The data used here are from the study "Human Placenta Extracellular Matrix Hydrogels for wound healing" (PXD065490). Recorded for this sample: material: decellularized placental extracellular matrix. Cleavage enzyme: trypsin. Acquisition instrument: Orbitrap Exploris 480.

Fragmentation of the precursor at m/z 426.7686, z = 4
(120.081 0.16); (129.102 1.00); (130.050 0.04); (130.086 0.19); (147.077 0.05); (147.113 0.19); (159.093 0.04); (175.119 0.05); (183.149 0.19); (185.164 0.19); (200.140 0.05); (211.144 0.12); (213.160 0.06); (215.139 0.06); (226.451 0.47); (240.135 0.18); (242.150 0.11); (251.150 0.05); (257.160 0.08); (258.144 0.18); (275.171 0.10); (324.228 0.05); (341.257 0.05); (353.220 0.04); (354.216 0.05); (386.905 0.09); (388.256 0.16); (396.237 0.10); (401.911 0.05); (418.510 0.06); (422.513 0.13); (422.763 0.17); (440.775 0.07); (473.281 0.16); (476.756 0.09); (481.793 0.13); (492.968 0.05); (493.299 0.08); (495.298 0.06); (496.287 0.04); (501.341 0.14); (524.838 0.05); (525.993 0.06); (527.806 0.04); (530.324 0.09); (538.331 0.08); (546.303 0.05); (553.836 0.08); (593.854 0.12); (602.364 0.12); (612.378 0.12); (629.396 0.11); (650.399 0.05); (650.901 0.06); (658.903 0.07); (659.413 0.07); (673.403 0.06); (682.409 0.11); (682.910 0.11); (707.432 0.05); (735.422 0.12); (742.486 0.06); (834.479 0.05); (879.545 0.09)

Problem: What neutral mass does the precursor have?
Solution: 1703.045 Da, where the mass equals 4 times (m/z − 1.00728).

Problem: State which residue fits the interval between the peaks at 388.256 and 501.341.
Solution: A gap of 113.085 fits leucine or isoleucine (L/I), residue mass 113.084.

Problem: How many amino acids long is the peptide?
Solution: Peptide length = 14 residues.

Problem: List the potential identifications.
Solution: KVIEKVQHIQLLQK, 99%

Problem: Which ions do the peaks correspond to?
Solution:
mz,ion
129.102,y1-H2O+
130.086,y1-NH3+
147.113,y1+
211.144,b2-NH3+
257.160,y2-H2O+
258.144,y2-NH3+
275.171,y2+
324.228,b3-NH3+
341.257,b3+
388.256,y3+
401.911,b10+++
422.513,parent-NH3++++
422.763,parent-NH3++++ isotope
473.281,b8-NH3++
481.793,b8++
492.968,y12+++
493.299,y12+++ isotope
501.341,y4+
525.993,y13+++
538.331,b9++
553.836,y9++
593.854,b10-NH3++
602.364,b10++
612.378,y5-NH3+
629.396,y5+
650.399,b11-NH3++
650.901,b11-NH3++ isotope
658.903,b11++
673.403,y11-H2O++
682.409,y11++
682.910,y11++ isotope
742.486,y6+
879.545,y7+

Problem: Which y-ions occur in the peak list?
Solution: y1, y2, y3, y4, y5, y6, y7, y9, y11, y12 and y13.

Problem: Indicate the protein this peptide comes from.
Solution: Fibrinogen alpha chain (FGA, P02671), residues 144 to 157.